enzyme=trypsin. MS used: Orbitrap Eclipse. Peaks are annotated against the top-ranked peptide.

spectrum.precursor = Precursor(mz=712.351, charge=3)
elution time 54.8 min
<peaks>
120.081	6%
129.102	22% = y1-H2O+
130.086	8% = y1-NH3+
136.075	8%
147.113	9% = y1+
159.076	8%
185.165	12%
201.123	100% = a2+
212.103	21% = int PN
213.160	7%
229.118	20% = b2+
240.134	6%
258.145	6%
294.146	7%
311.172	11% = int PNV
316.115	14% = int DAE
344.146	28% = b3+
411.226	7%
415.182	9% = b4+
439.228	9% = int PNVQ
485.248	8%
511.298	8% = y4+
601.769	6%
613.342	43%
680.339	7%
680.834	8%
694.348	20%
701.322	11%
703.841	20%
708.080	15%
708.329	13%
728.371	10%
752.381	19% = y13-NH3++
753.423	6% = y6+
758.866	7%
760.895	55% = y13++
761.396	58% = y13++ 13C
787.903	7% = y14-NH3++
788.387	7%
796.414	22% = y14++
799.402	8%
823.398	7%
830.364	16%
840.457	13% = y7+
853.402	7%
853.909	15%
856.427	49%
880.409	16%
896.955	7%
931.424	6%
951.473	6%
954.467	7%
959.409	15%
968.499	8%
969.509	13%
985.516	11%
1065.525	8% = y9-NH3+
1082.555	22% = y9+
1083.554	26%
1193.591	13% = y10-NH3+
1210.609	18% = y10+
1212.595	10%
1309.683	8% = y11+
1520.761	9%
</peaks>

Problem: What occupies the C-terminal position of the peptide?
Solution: Lysine, written K.

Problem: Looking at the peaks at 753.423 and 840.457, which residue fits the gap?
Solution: Difference 87.034, in line with serine (S) (residue mass 87.032).

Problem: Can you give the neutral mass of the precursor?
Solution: It is 2134.031 Da, since (m/z − 1.00728) × 3 gives that value.

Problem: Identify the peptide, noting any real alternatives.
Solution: {"DLDAEAPNVQNQSEINHLK": "very high"}
Apparently also in the isolation window: VLENLGADPNNIR (2+), giving 213.160 -> b2+, 613.342 -> y5+, 728.371 -> y6+, 799.402 -> y7+, 856.427 -> y8+, 969.509 -> y9+, 1083.554 -> y10+, 1212.595 -> y11+